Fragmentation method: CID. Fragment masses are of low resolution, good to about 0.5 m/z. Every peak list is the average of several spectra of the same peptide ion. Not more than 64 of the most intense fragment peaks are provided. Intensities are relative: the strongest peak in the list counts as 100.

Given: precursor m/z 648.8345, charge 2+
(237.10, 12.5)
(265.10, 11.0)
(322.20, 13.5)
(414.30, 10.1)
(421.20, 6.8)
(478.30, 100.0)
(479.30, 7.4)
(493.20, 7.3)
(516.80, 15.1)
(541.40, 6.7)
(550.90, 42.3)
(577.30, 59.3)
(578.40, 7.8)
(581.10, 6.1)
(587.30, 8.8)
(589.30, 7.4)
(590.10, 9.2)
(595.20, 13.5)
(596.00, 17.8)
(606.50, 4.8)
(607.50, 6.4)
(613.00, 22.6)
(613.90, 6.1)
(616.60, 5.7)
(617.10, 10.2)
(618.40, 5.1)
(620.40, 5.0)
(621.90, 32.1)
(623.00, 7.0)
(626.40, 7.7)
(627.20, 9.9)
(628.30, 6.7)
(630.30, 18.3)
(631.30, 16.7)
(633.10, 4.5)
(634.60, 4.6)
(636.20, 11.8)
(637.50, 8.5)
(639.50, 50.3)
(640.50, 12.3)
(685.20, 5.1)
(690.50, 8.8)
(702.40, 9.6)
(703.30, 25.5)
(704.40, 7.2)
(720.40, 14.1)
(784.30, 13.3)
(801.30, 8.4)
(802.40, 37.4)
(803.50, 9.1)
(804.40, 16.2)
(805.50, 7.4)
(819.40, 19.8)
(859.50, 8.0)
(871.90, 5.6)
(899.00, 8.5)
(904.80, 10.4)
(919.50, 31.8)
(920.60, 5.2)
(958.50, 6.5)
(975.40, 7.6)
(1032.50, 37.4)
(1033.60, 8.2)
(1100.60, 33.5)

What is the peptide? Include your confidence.
1. TYIDNLVGVM[Oxidation]R	0.99

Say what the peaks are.
237.10 a(2); 265.10 b(2); 322.20 y(2); 421.20 y(3); 478.30 y(4); 479.30 y(4) M+1; 493.20 b(4); 516.80 y(9)^2; 577.30 y(5); 578.40 y(5) M+1; 589.30 b(5)-H2O; 639.50 precursor-H2O^2; 690.50 y(6); 702.40 b(6)-H2O; 703.30 b(6)-NH3; 704.40 b(6)-NH3 M+1; 720.40 b(6); 802.40 b(7)-NH3; 803.50 b(7)-NH3 M+1; 804.40 y(7); 805.50 y(7) M+1; 819.40 b(7); 859.50 b(8)-NH3; 919.50 y(8); 920.60 y(8) M+1; 958.50 b(9)-NH3; 975.40 b(9); 1032.50 y(9); 1033.60 y(9) M+1

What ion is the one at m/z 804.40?
m/z 804.40 represents y(7), namely the last 7 residues (NLVGVMR), charge 1+.

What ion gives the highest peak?
Ion y(4) is the peak at m/z 478.30: the last 4 residues (GVMR), charge 1+.

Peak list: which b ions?
b2, b4, b6, b7 and b9.

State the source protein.
Uncharacterized protein C962.01 (SPCC962.01, O14065), residues 750 to 760.